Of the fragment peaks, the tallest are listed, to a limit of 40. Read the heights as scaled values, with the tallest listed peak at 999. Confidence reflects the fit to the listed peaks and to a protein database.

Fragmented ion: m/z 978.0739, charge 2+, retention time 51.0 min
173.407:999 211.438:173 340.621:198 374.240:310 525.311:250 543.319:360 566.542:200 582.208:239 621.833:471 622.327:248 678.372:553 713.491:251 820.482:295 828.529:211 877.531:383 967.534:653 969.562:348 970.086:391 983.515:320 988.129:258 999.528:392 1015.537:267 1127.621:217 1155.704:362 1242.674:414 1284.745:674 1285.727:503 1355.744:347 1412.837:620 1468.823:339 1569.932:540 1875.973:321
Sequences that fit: {"TTIAGVKEDVIDIILNLK": 0.99}
PTMs: none; Calculated monoisotopic mass: 1954.1350 Da; Explained intensity: 50%; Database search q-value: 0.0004; Taxon: Ferrimicrobium acidiphilum; Peptide ends: one end was not made by the enzyme; Stretches of unproven order: T1-I3, A4-V6, D9-I11, N16-K18
Interpreted peaks: 374.24 (y3); 525.31 (b6-18); 543.32 (b6); 621.83 (b12^2); 678.37 (b13^2); 713.49 (y6); 820.48 (y15^2); 828.53 (y7); 969.56 (parent-17^2); 1127.62 (b11); 1155.70 (y10); 1242.67 (b12); 1284.75 (y11); 1355.74 (b13); 1412.84 (y12); 1468.82 (b14)

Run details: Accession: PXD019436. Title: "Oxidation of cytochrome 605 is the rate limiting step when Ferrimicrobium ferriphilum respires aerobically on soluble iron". Sample source (organism): Ferrimicrobium acidiphilum DSM 19497. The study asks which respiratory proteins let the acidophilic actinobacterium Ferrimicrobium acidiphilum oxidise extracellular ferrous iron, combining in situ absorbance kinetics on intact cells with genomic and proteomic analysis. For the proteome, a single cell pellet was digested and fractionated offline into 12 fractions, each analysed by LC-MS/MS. Sample conditions: strain: DSM 19497; material: cells. The proteins were cleaved with trypsin. How were the spectra acquired? On Orbitrap Fusion, using HCD.